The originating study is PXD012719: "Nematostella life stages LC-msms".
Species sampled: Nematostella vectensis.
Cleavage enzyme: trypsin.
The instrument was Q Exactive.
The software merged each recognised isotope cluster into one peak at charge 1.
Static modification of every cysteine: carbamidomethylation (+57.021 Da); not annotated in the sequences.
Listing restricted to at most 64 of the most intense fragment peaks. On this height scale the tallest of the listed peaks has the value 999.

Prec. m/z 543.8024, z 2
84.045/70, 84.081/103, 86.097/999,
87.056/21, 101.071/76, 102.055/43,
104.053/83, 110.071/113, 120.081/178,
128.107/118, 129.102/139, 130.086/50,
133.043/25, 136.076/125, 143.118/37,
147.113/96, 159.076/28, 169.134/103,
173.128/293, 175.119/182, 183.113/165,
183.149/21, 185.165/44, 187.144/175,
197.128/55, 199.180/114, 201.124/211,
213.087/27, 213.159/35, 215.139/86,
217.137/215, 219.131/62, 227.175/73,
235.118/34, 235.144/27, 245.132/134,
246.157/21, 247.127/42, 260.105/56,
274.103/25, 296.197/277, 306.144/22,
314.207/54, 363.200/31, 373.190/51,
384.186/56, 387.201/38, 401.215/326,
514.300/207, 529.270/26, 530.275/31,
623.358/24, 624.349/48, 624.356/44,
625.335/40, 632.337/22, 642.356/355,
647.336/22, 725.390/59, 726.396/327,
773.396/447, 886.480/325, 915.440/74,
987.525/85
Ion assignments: Imm-E-H2O (84.05); Imm-L/I (86.10); Imm-Q (101.07); Imm-E (102.06); Imm-M (104.05); a2+ (173.13); y1+ (175.12); b2-H2O+ (183.11); internal TL-CO (187.14); internal TL-H2O (197.13); b2+ (201.12); internal TL (215.14); internal LM-CO (217.14); internal LM (245.13); internal MQ (260.11); b3-H2O+ (296.20); b3+ (314.21); internal LMQ (373.19); y3-NH3+ (384.19); y6++ (387.20); y3+ (401.22); y4+ (514.30); y5-H2O+ (624.35); y5-NH3+ (625.34); y5+ (642.36); y6+ (773.40); y7+ (886.48); y8+ (987.53)
Sequence: VTLMQIPER 0.99
Mods: none
Formula: C47H83N13O14S
Monoisotopic mass: 1085.5903 Da
Intensity explained: 69%
Cleavages seen: 7 of 8
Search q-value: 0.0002
Protein: RRM domain-containing protein (NEMVEDRAFT_v1g113484, A7SCN6)
Location: 327-335
Protein's organism: Nematostella vectensis
Neutral mass: 1085.590 Da
Residues the ladder does not order: P7-E8